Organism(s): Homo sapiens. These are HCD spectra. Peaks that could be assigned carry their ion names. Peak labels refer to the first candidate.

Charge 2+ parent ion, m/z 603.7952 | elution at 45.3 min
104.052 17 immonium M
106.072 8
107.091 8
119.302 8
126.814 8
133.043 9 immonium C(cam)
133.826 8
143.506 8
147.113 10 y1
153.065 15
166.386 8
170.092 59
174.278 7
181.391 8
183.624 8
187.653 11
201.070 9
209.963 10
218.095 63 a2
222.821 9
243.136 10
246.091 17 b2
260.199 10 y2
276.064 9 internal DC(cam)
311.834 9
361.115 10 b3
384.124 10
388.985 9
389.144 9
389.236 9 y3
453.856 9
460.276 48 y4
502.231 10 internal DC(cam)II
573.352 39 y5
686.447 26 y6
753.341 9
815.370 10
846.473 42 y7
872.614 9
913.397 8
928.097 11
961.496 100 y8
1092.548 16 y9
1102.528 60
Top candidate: NMDC(cam)IIAEIK (prob. 99%)
Modified residues: carbamidomethylation on C4
Elemental formula: C50H87N13O17S2
Error: -2.1 ppm
Share of listed intensity explained: 55%
Backbone bonds with an ion: 9 of 9